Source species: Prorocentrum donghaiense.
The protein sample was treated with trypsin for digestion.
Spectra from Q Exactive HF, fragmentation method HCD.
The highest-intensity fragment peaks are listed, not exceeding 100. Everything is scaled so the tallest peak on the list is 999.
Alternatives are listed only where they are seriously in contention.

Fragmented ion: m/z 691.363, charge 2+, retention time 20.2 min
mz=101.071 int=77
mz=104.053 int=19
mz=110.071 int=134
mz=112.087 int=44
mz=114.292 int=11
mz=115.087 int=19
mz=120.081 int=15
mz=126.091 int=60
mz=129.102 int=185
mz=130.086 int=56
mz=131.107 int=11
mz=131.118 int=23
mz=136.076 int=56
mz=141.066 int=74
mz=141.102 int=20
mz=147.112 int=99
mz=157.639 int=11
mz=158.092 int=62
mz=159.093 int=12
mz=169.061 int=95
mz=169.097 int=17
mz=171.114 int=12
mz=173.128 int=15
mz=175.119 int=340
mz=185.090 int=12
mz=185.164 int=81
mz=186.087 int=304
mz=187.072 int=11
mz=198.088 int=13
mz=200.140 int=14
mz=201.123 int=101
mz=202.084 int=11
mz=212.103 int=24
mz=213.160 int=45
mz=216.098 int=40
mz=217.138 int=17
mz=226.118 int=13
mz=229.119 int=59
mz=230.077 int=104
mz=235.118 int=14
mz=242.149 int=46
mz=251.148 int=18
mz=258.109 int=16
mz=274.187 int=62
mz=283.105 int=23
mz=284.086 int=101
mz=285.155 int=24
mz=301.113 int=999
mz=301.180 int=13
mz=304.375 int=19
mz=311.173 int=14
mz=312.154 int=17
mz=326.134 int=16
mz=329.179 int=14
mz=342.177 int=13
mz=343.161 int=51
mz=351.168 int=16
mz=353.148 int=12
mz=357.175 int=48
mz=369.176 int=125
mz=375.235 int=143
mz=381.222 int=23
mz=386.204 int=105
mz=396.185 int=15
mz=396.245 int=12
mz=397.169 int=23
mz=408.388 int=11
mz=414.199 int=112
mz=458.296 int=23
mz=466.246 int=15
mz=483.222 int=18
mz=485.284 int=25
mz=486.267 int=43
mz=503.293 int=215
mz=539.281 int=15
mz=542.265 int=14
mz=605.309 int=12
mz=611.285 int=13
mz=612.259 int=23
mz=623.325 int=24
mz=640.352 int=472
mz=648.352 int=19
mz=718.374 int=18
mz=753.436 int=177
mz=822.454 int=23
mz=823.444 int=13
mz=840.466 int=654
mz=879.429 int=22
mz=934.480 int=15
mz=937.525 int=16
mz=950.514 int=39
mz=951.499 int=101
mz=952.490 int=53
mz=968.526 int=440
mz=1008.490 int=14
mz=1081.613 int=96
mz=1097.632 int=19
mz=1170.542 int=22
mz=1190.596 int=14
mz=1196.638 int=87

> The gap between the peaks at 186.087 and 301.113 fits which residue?
Gap of 115.026 observed, consistent with residue mass 115.027 for aspartate (D).

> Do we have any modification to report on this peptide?
Modifications to report: none.

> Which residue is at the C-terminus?
Arginine, written R.

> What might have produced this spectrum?
* ANDLQSLHQTVR (firm)

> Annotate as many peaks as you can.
{"y1": 175.119, "y2": 274.187, "y3": 375.235, "y4": 503.293, "y5": 640.352, "y6": 753.436, "y7": 840.466, "y8": 968.526, "y9": 1081.613, "y10": 1196.638, "b2": 186.087, "b3": 301.113, "b4": 414.199, "b8": 879.429, "y4-18": 485.284, "y4-17": 486.267, "y5-17": 623.325, "y7-18": 822.454, "y7-17": 823.444, "y8-18": 950.514, "y8-17": 951.499, "b2-17": 169.061, "b3-18": 283.105, "b3-17": 284.086, "b4-18": 396.185, "b4-17": 397.169, "b6-17": 612.259, "a2": 158.092, "a4": 386.204, "internal-SL-28": 173.128, "internal-QS-18": 198.088, "internal-SL": 201.123, "internal-ND-28": 202.084, "internal-QS": 216.098, "internal-DL": 229.119, "internal-ND": 230.077, "internal-LQ": 242.149, "internal-LH": 251.148, "internal-LQS-18": 311.173, "internal-LQS": 329.179, "internal-NDL": 343.161, "internal-DLQ": 357.175, "immonium Q": 101.071, "immonium H": 110.071, "immonium R-17": 112.087}

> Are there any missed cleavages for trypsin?
Zero missed sites.

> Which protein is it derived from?
Uncharacterized protein (PCOR1329_LOCUS57460, A0ABN9VI74, Prorocentrum cordatum), residues 88 to 99.

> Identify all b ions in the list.
b2, b3, b4 and b8.

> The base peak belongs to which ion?
m/z 301.113 = b3; the first 3 residues (AND), charge 1+.